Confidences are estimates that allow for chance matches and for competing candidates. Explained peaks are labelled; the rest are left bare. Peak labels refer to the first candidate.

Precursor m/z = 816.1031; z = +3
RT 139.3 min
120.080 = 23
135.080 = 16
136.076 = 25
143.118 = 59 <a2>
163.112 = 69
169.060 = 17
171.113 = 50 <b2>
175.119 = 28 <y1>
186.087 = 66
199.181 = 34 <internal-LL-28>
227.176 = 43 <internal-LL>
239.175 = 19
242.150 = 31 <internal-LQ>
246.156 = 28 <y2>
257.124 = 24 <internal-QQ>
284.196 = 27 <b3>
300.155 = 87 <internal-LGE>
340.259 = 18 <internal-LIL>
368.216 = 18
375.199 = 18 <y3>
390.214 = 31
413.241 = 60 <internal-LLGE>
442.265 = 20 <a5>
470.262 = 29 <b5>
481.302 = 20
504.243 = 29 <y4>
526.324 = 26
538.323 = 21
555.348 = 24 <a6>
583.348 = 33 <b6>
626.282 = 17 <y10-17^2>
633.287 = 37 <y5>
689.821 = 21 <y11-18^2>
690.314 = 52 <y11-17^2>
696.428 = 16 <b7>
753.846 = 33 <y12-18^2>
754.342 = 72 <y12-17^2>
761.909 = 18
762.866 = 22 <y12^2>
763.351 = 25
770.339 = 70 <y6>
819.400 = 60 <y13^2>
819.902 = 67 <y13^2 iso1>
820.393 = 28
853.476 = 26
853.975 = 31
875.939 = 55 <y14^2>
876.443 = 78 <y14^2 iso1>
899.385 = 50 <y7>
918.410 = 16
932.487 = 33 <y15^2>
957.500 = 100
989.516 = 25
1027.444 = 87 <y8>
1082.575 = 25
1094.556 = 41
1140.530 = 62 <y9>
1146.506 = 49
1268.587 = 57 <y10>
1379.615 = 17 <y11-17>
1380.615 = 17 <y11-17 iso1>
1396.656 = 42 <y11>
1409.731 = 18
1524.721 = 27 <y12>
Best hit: GLLGELILLQQQIQEHEEEAR (confidence 99%)
Mods: none | Chemical formula: C106H176N30O36 | Precursor mass error: +0.5 ppm | Neutral mass: 2445.287 Da

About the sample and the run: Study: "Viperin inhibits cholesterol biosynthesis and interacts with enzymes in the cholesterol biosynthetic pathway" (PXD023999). Material from Homo sapiens was analysed. Sample conditions: strain: HEK293T; material: cells; genotype: 3x-FLAG-viperin overexpression; treatment: anti-FLAG pull-down; extract: anti-FLAG immunoprecipitation. Protein digestion was performed with trypsin. For these measurements the instrument was Orbitrap Fusion and fragmentation was done by HCD.